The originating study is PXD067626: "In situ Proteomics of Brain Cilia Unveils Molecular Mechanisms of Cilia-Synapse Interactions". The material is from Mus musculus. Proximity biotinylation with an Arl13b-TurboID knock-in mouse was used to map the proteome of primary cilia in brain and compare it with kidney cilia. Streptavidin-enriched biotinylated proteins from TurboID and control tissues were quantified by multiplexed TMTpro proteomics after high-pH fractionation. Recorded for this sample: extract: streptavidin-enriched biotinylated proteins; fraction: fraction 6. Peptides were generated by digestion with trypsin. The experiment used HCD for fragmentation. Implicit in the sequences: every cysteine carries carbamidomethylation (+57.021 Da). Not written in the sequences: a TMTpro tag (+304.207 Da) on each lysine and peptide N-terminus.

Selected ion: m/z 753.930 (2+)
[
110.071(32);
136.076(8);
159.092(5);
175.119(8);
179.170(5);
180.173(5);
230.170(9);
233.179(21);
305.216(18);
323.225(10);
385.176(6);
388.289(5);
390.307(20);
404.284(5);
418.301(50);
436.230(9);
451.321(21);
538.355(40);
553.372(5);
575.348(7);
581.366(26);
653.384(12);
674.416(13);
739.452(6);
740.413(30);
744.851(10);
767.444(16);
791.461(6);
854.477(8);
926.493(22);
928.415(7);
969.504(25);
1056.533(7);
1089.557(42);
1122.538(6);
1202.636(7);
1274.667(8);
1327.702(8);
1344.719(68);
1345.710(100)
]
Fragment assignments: 451.321 is y1 +K | 538.355 is y2 +S | 653.384 is y3 +D | 740.413 is y4 +S | 926.493 is y5 +W | 1089.557 is y6 +Y | 418.301 is b1 +I | 581.366 is b2 +Y | 767.444 is b3 +W | 854.477 is b4 +S | 969.504 is b5 +D | 1056.533 is b6 +S | 390.307 is a1 | 553.372 is a2 | 739.452 is a3 | 136.076 is immonium Y | 159.092 is immonium W | 305.216 is cleaved tag
Leading candidate: IYWSDSK
Est. probability: 99%
Close rivals: n/a
Formula: C58[13C]14H109N11[15N]4O19
Share of listed intensity explained: 50%
Cleavages seen: 6 of 6
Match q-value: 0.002
Species: Mus musculus
Precursor neutral mass: 1505.845 Da
Residues whose order the peaks leave open: none